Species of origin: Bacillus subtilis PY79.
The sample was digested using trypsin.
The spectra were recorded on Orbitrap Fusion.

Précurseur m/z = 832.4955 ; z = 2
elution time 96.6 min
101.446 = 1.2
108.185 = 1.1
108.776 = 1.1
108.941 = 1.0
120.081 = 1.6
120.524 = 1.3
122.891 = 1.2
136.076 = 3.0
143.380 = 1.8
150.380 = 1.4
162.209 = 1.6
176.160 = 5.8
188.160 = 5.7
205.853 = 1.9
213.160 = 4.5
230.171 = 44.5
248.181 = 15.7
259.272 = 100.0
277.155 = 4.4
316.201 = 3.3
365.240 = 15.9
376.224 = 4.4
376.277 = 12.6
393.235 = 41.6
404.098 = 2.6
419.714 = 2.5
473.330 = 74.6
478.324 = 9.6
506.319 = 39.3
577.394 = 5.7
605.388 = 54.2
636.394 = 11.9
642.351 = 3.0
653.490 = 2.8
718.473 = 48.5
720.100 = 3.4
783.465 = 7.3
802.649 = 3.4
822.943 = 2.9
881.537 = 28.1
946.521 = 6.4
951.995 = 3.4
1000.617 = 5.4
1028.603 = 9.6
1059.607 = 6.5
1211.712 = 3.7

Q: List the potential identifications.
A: [+229.1629]-YIVLYFYPK[+229.1629] - 0.99

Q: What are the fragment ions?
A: y1 at 376.277; y2 at 473.330; y3 at 636.394; y4 at 783.465; y5 at 946.521; y6 at 1059.607; b1 at 393.235; b2 at 506.319; b3 at 605.388; b4 at 718.473; b5 at 881.537; b6 at 1028.603; a1 at 365.240; a2 at 478.324; a3 at 577.394; a6 at 1000.617; int IV at 213.160; int LY at 277.155; int VLY at 376.224; immonium F at 120.081; immonium Y at 136.076; cleaved tag at 230.171

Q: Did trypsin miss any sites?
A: It has none.

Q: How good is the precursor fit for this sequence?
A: With a calculated m/z of 832.4968, the error comes to -1.6 ppm.

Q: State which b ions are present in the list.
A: b1, b2, b3, b4, b5 and b6.

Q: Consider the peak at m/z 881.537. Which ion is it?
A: At m/z 881.537 the ion is b5, which denotes the first 5 residues (YIVLY), charge 1+.